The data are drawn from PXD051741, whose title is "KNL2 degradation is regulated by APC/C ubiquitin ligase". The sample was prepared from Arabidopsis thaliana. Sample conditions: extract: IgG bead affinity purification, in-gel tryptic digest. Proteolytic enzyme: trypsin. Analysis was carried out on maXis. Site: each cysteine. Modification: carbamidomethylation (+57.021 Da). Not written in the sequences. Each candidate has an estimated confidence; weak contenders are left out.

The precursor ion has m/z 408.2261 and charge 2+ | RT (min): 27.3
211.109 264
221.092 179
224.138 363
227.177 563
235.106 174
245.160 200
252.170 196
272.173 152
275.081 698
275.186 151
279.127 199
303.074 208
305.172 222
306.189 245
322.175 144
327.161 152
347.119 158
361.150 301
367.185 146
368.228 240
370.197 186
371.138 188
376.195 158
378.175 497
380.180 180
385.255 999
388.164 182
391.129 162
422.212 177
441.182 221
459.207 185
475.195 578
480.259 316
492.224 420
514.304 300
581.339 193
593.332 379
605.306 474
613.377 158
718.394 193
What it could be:
1. PLINCAK 98%
Mods: only the fixed ones; Formula: C35H62N10O10S; Explained intensity: 24%
Matched peaks: 361.150: y3-17; 378.175: y3; 388.164: INC internal; 475.195: y4-17; 492.224: y4; 605.306: y5; 718.394: y6